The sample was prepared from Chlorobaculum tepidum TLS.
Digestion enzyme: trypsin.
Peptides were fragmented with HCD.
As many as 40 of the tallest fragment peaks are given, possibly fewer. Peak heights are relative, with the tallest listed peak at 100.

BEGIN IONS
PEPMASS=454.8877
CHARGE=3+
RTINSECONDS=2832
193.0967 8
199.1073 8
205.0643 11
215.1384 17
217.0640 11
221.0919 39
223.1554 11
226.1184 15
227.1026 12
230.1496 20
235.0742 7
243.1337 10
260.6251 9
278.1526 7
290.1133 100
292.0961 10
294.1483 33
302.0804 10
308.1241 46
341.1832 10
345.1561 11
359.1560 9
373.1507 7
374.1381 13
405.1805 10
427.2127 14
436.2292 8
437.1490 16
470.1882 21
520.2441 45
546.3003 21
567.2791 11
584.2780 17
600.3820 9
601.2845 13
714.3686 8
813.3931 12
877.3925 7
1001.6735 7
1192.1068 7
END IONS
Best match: IEDKDIEPEM[+15.9949]K
Conf.: very strong, 99%
Other possibilities: none in contention
Modified residues: oxidation on M10
Molecular formula: C57H95N13O23S
Precursor mass error: +2.1 ppm
From protein: Methionine--tRNA ligase (metG, P59077)
Species: Chlorobaculum tepidum
Neutral mass: 1361.641 Da
Order not fixed by the main ion series: I1-E2, D3-K4, P8-E9, M10-K11
Marked peaks:
215.1384	a2
230.1496	y2-CH4SO
243.1337	b2
260.6251	y4++
294.1483	y2
359.1560	internal DKD
374.1381	internal PEM[+15.9949]
405.1805	y3-H2O
520.2441	y4
601.2845	b5
714.3686	b6
877.3925	y7